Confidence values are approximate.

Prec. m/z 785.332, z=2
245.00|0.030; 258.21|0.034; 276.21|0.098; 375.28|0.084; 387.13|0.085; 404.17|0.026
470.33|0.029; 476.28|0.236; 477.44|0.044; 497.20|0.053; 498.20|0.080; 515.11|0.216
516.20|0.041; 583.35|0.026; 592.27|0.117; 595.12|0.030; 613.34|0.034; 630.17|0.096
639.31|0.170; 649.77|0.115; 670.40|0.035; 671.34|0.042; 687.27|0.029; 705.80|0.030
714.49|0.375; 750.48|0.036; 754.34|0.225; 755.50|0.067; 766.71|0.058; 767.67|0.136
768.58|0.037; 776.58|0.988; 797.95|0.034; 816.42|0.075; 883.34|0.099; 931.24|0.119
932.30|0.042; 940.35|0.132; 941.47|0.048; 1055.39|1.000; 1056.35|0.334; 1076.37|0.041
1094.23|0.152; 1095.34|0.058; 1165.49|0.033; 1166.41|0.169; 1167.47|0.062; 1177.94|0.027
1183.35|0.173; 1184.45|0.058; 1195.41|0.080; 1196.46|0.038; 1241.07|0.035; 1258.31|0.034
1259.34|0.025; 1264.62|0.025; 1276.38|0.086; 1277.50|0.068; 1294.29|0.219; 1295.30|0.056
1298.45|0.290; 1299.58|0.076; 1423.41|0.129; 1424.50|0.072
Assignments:
1055.39 → y9
776.58 → precursor-18^2
714.49 → y12^2
1056.35 → y9+i
1298.45 → y11
476.28 → y4
754.34 → y6
515.11 → b5
1183.35 → y10
639.31 → y5
1166.41 → y10-17
1094.23 → b10
940.35 → y8
1423.41 → b13
931.24 → b9
592.27 → y10^2
649.77 → y11^2
883.34 → y7
276.21 → y2
630.17 → b6
1276.38 → b12-18
387.13 → b4
375.28 → y3
1195.41 → b11
498.20 → b5-17
1299.58 → y11+i
1424.50 → b13+i
755.50 → y6+i
1095.34 → b10+i
1184.45 → y10+i
497.20 → b5-18
941.47 → y8+i
477.44 → y4+i
932.30 → b9+i
516.20 → b5+i
1076.37 → b10-18
1196.46 → b11+i
1165.49 → y10-18
687.27 → b7
Top candidate: AAEDQN[Deamidated]GEDYTVEK (0.99)
Modifications: deamidation on N6; Formula: C64H96N16O30; Monoisotopic mass: 1568.6478 Da; Explained intensity: 84%; Bonds covered: 12 of 13; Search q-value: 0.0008; Source protein: Listeria/Bacterioides repeat-containing protein (SAMN02745229_03511, A0A1M6DFM6); Position in protein: 461-474; Organism: Butyrivibrio fibrisolvens; Measured neutral mass: 1568.649 Da

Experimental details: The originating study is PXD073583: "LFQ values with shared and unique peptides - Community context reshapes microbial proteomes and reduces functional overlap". The digest was prepared with trypsin. Fragmentation used: CID. The fragment scans are low resolution (about ±0.5 m/z).